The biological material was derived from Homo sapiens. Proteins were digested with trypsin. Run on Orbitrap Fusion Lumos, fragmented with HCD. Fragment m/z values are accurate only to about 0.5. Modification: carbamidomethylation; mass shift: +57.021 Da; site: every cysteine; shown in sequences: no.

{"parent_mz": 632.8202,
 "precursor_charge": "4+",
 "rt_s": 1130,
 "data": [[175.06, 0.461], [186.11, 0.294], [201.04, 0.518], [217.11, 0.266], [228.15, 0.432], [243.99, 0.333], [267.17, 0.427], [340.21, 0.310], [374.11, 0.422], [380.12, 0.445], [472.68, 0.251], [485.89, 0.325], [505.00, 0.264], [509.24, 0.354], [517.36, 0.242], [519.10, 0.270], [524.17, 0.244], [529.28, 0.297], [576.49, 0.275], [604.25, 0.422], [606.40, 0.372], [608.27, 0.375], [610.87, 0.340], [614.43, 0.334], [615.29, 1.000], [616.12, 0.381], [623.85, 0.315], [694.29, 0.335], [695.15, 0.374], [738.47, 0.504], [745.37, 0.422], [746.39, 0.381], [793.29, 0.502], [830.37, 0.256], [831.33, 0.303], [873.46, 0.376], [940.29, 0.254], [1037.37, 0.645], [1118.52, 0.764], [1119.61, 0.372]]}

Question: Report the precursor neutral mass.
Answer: From (m/z − 1.00728) × 4 we get 2527.252 Da.

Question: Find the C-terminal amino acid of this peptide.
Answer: Arginine [R].

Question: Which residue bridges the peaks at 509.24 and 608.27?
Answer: The residue mass of valine (V) is 99.07, which matches the gap of 99.03.

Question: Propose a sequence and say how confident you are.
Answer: IEHEVSSSGQEVQSSAKEVTQLR [99%]

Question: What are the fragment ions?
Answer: y10+ = 1118.52, b10-NH3+ = 1037.37, b15++ = 793.29, y1+ = 175.06, b3+ = 380.12, y6+ = 745.37, y7+ = 873.46, b5+ = 608.27, b6+ = 695.15, y10+ 13C = 1119.61, b4+ = 509.24, y11++ = 623.85, y15++ = 830.37, y8++ = 472.68, y4+ = 517.36